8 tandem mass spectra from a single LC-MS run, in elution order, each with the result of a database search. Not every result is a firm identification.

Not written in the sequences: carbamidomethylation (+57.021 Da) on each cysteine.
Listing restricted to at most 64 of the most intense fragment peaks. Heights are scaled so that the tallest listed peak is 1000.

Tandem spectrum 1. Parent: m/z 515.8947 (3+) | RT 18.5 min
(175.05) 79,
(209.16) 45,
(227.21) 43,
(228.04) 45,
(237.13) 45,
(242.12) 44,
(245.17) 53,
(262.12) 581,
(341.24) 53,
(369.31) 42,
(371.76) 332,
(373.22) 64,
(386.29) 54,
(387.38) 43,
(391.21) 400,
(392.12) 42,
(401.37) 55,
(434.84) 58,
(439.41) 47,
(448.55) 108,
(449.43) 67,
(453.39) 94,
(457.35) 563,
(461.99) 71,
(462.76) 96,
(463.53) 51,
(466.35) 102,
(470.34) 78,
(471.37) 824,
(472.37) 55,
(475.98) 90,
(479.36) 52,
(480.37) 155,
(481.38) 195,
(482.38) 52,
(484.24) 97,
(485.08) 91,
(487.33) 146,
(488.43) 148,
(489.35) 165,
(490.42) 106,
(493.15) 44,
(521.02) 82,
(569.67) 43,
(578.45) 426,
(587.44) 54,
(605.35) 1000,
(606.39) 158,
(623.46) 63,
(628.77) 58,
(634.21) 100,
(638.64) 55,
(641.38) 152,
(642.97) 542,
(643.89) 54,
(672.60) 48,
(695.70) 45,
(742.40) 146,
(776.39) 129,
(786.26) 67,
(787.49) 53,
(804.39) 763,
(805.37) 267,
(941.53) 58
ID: NRDEGS(-18.01)YHVDESR, 50%; NRDE(-18.01)GSYHVDESR, 30%; NRD(-18.01)EGSYHVDESR, 10%
Positional isomers that this scan does not fully resolve.
Measured neutral mass: 1544.662 Da
Assignments (best match): y2-NH3 = 245.17 | y2 = 262.12 | y6++ = 371.76 | y3-H2O = 373.22 | b3 = 386.29 | y3 = 391.21 | y3 13C = 392.12 | y7++ = 453.39 | b8++ = 471.37 | b9++ = 521.02 | b10++ = 578.45 | y5 = 605.35 | y5 13C = 606.39 | b6 = 641.38 | b11++ = 642.97 | y6 = 742.40 | b7 = 804.39 | b7 13C = 805.37 | b8 = 941.53

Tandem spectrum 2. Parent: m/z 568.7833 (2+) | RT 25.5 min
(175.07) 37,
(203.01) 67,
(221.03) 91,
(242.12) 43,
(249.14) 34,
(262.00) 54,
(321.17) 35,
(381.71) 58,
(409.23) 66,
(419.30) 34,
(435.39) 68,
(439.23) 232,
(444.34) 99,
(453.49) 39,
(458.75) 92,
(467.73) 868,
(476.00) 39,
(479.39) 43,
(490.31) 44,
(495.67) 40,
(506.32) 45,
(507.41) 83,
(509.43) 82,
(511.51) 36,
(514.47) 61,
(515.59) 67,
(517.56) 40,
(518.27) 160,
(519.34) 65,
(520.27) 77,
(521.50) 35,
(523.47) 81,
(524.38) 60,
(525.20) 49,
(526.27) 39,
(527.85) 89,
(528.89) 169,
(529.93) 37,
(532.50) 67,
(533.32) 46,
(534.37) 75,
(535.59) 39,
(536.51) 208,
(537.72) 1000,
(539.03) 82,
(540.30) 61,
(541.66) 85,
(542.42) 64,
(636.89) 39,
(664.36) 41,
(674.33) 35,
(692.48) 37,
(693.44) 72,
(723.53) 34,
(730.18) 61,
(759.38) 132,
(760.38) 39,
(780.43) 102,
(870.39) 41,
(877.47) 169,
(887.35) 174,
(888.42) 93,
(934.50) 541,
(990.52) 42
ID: TTGPSK(+27.99)QFDK, 80%; TTGPS(+27.99)KQFDK, 10%
Positional isomers that this scan does not fully resolve.
Measured neutral mass: 1135.552 Da
Assignments (best match): a2 = 175.07 | b3-H2O = 242.12 | y3 = 409.23 | y7++ = 439.23 | b5 = 444.34 | y8-H2O++ = 458.75 | y8++ = 467.73 | y9-H2O++ = 509.43 | y9++ = 518.27 | y4-NH3 = 520.27 | y5 = 693.44 | y6 = 780.43 | y7 = 877.47 | y8 = 934.50 | b9 = 990.52

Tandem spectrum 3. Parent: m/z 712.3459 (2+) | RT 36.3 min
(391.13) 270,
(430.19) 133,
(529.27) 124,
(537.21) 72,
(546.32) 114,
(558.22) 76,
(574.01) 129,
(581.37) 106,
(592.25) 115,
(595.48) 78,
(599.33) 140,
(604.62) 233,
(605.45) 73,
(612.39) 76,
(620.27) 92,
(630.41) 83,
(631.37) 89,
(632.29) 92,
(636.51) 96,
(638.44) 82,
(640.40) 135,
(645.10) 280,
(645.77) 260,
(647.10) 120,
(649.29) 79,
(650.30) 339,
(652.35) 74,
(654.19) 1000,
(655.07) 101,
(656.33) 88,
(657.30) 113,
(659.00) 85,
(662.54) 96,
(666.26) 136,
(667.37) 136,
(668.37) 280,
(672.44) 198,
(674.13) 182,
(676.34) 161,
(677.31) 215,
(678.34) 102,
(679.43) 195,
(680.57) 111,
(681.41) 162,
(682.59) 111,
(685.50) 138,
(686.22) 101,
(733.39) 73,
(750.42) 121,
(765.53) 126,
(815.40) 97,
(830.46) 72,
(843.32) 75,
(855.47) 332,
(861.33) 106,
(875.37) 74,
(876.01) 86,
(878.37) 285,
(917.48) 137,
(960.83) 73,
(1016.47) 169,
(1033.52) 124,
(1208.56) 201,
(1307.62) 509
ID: NYISNSAQSNGAVV, 90%
Mods: none
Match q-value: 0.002
Measured neutral mass: 1422.677 Da
Stretches of unproven order: N1-I3, S4-N5, S9-V14
Assignments: b3 = 391.13 | y6-NH3 = 529.27 | y6 = 546.32 | b5 = 592.25 | y7-H2O = 656.33 | y7-NH3 = 657.30 | y7 = 674.13 | b6 = 679.43 | b6 13C = 680.57 | b7-NH3 = 733.39 | b7 = 750.42 | y9-NH3 = 815.40 | b8-NH3 = 861.33 | b8 = 878.37 | y11-NH3 = 1016.47 | y11 = 1033.52

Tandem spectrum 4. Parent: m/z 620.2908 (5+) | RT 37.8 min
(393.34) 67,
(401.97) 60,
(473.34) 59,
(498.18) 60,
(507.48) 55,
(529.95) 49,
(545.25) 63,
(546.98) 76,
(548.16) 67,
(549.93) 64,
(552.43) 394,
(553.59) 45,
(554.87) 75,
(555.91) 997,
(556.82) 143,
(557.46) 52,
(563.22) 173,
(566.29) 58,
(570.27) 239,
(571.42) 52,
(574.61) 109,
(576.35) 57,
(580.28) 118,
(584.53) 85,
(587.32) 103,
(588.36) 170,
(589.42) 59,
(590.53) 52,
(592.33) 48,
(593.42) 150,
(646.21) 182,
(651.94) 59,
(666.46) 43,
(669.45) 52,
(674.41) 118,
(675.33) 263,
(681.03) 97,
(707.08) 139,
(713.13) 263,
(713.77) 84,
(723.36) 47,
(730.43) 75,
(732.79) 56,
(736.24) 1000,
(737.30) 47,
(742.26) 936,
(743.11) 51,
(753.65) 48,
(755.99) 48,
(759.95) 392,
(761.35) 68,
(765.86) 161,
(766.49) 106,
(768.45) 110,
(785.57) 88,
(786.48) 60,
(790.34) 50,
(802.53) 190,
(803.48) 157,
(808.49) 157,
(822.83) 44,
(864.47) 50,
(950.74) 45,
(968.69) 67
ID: NRDEGSYHVDESRNYISNSAQSN(+0.98)GAVVK, 80%
Measured neutral mass: 3096.418 Da
Assignments: y5 = 473.34 | y6-H2O or y16+++ = 570.27 | b10++ = 587.32 | y6 = 588.36 | y6 13C = 589.42 | b16+++ = 646.21 | y7 = 675.33 | y19+++ = 681.03 | b18+++ = 713.13 | b19+++ = 742.26 | b20+++ = 765.86

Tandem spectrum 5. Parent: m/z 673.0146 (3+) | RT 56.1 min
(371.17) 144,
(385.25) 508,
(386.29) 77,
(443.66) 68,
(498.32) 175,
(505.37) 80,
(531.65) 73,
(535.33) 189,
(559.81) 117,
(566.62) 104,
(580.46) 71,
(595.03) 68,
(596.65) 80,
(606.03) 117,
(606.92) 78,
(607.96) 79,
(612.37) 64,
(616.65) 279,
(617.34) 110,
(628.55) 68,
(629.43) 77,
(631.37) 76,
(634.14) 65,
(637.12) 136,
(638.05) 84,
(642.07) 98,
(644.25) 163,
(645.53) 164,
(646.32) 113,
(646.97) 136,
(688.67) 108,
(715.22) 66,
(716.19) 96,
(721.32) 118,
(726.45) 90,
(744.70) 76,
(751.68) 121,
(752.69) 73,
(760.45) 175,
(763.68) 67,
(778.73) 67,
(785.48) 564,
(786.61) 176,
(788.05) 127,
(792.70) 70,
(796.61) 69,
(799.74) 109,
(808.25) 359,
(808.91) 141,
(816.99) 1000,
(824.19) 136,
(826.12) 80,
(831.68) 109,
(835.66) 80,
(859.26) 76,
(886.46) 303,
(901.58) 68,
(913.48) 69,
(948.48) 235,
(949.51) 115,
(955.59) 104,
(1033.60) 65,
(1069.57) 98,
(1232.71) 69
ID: RVDPGFIYNN(+0.98)NNNLPLR, 55%; RVDPGFIYNNN(+0.98)NNLPLR, 40%
Positional isomers that this scan does not fully resolve.
Measured neutral mass: 2016.022 Da
Assignments (best match): b3 = 371.17 | y3 = 385.25 | y3 13C = 386.29 | y4 = 498.32 | y9++ = 535.33 | y5 = 612.37 | y10++ = 616.65 | y6 = 726.45 | b13++ = 760.45 | b7 = 785.48 | b7 13C = 786.61 | b14-H2O++ or b14-NH3++ = 808.25 | b14++ = 816.99 | y14++ = 824.19 | b8 = 948.48 | b8 13C = 949.51 | y8 = 955.59 | y9 = 1069.57 | y10 = 1232.71

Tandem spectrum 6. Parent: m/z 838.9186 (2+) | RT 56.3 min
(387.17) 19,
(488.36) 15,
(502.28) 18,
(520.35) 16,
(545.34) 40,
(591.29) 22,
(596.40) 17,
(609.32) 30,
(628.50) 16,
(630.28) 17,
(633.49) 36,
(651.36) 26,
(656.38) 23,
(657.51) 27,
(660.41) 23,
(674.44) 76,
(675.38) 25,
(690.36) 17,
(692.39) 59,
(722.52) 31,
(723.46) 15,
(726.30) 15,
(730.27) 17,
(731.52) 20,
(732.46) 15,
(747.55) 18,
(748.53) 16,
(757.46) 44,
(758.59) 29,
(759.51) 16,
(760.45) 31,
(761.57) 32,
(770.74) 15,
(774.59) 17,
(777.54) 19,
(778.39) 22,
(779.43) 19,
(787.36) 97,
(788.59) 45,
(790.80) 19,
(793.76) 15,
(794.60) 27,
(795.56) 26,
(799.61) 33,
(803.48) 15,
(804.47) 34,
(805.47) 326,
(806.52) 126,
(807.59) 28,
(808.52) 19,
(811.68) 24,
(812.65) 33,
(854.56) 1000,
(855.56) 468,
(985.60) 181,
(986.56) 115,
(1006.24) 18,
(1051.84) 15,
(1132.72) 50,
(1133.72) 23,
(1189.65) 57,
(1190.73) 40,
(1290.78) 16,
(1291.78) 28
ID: TLGDTGFMPPDK(+27.99)ITR, 75%; TLGDTGFMPPDKIT(+27.99)R, 10%
Positional isomers that this scan does not fully resolve.
Measured neutral mass: 1675.823 Da
Assignments (best match): y5 = 660.41 | b7-H2O = 674.44 | b7 = 692.39 | y6 = 757.46 | b8-H2O = 805.47 | b8-H2O 13C = 806.52 | y7 = 854.56 | y7 13C = 855.56 | y8 = 985.60 | y8 13C = 986.56 | y10 = 1189.65 | y10 13C = 1190.73

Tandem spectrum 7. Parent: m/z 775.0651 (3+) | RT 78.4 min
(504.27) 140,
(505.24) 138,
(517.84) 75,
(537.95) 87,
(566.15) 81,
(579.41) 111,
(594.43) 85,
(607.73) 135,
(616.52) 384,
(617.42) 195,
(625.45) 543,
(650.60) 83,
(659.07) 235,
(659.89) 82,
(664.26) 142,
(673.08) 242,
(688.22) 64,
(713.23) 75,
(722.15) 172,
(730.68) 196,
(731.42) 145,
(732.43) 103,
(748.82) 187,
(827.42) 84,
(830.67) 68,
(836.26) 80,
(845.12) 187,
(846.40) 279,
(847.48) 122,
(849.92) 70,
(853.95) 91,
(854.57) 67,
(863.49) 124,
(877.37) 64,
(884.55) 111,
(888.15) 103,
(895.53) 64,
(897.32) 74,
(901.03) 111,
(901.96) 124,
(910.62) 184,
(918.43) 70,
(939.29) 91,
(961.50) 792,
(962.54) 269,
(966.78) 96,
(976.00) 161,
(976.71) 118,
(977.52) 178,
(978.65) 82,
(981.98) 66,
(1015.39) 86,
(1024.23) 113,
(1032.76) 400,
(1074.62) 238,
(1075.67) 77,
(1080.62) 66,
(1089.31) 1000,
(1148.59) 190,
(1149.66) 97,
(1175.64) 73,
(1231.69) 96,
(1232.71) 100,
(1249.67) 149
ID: no confident match
Measured neutral mass: 2322.173 Da

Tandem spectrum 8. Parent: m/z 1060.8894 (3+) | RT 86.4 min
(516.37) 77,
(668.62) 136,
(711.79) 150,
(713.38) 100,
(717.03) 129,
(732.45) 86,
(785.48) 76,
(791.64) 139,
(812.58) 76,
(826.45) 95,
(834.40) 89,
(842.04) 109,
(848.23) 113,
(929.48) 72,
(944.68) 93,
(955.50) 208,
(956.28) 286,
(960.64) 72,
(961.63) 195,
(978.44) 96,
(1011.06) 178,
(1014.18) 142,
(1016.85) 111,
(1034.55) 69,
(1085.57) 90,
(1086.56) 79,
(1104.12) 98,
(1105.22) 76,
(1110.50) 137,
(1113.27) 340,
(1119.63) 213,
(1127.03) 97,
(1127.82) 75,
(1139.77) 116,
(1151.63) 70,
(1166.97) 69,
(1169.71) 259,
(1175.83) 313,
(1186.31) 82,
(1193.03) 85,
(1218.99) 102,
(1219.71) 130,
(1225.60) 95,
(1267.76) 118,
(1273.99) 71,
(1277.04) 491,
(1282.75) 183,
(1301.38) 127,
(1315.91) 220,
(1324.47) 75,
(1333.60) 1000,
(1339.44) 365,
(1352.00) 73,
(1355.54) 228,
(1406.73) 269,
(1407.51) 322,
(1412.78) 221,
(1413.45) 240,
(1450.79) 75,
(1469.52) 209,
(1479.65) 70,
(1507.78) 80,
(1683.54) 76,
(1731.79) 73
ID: NELFLDVLESVNLLMS(+27.99)PQGQVLSAHVSGR, 80%
Measured neutral mass: 3179.646 Da
Assignments: y13++ or y19-H2O+++ = 668.62 | y7 = 713.38 | y14-H2O++ = 717.03 | b6 = 732.45 | y15++ or b14-H2O++ = 791.64 | y8 = 826.45 | y16++ = 848.23 | b8 = 944.68 | y18++ = 961.63 | y19++ = 1011.06 | y11 = 1110.50 | y22++ = 1175.83 | y23++ or b22-H2O++ = 1225.60 | y24++ = 1282.75 | y25++ = 1339.44 | b12-H2O = 1355.54 | y26++ = 1412.78 | y14 = 1450.79 | y27++ = 1469.52

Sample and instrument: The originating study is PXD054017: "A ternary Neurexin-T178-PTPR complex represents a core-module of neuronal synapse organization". Species listed for the study: Mus musculus and Rattus norvegicus. Experimental condition: material: brain membrane fraction; treatment: affinity purification with anti-NRX1-3; method: Orbitrap Elite, CID top10. The proteins had been digested by trypsin. Fragmented by CID. Fragment tolerance: 0.5 m/z.